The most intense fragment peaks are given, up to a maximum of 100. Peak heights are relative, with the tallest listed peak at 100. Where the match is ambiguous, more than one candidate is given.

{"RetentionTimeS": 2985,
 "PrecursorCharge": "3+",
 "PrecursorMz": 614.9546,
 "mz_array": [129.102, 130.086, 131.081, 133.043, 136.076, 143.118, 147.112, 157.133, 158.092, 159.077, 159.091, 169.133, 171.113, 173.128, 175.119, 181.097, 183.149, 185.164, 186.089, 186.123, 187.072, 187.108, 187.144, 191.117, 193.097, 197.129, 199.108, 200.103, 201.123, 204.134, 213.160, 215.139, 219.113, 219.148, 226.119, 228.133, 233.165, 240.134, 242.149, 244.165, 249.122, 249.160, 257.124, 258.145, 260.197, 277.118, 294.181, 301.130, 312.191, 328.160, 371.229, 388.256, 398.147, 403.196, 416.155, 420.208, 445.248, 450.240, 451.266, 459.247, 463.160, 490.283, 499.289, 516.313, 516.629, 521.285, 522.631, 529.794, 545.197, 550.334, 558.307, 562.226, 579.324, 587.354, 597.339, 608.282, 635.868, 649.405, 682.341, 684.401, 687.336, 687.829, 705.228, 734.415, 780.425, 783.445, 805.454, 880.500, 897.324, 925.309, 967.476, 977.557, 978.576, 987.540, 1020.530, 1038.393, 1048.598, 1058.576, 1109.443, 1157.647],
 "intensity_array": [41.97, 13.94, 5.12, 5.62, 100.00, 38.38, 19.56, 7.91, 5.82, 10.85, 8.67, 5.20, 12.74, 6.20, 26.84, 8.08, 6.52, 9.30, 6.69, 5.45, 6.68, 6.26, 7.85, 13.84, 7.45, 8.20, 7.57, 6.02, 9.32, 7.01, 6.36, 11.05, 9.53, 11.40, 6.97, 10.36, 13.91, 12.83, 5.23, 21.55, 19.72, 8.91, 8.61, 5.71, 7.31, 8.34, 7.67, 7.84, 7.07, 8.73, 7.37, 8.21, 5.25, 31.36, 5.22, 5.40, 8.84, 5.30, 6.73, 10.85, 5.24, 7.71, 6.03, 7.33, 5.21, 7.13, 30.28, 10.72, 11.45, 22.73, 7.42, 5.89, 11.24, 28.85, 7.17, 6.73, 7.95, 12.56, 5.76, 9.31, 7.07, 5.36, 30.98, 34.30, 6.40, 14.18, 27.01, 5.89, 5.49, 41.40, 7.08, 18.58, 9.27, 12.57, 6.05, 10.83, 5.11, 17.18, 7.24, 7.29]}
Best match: HYDEC[+57.0215]YGLAFAQQLK (firm)
PTMs: carbamidomethylation on C5
Elemental formula: C83H119N21O25S
Mass error: +0.7 ppm
Intensity explained: 38%
Backbone bonds with an ion: 12 of 14
Taxon: Phaeodactylum tricornutum
Order not shown by the fragments: H1-Y2, Y6-G7
Identified fragments: imm Y at 136.076; y1-H2O at 129.102; b7 at 925.309; y6 at 734.415; b5 at 705.228; y5 at 587.354; y7 at 805.454; y1 at 147.112; y1-NH3 at 130.086; b4 at 545.197; b8 at 1038.393; internal AQQ at 328.160; y3 at 388.256; b2 at 301.130; y5²⁺ at 294.181; y3-NH3 at 371.229; y4 at 516.313; y2 at 260.197; b9 at 1109.443; y8-NH3²⁺ at 451.266; y4-NH3 at 499.289; imm C(cam) at 133.043; b3-H2O at 398.147; b7²⁺ at 463.160; internal GLA at 242.149; b3 at 416.155
Likely interfering peptide: FEPPTLVAGGSHVVIYR, 3+, precursor 614.67. Ions: y1 at 175.119; b2 at 277.118; y4 at 550.334; y5 at 649.405; y9 at 987.540; y10 at 1058.576; y11 at 1157.647

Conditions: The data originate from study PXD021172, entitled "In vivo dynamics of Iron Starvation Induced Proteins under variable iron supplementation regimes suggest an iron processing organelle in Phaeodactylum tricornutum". The sample is from Phaeodactylum tricornutum. Sample details: material: cells. The proteins had been digested by trypsin. Spectra from Q Exactive Plus.